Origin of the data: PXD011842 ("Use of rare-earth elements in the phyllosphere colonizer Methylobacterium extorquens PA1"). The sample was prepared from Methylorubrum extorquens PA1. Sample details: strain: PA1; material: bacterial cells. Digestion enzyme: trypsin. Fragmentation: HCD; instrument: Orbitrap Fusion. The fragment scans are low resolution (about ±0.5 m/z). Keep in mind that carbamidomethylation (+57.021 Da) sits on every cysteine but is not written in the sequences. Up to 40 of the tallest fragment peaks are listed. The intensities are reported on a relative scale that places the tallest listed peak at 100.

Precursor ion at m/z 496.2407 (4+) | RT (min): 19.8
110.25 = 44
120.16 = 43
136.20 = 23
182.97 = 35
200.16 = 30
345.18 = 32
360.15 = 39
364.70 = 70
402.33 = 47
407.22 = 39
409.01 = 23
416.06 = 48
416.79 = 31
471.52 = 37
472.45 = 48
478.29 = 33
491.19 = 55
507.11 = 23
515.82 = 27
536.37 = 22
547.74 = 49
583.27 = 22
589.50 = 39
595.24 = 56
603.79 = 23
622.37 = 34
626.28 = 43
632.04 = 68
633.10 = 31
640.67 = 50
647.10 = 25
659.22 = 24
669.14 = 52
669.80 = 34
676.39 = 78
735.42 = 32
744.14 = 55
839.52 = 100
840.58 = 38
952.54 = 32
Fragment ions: y3 +ANR = 360.15; y4 +M = 491.19; y6 +GQ = 676.39; y7 +Y = 839.52; y8 +L = 952.54; y11^3 +ASH = 416.79; y14^3 +HQQ = 547.74; y16^3 +AA = 595.24; b2 +AQ = 200.16; b7 = 735.42; b10^2 +ASH = 515.82; y6-17 = 659.22; b10-18^2 or b10-17^2 = 507.11; Imm-H = 110.25; Imm-Y = 136.20; y7 13C = 840.58
Suggested sequence: AQAAHQQASHLYGQMANR
Certainty: probable
Calculated mass: 1980.9337 Da
Cleavages seen: 8 of 17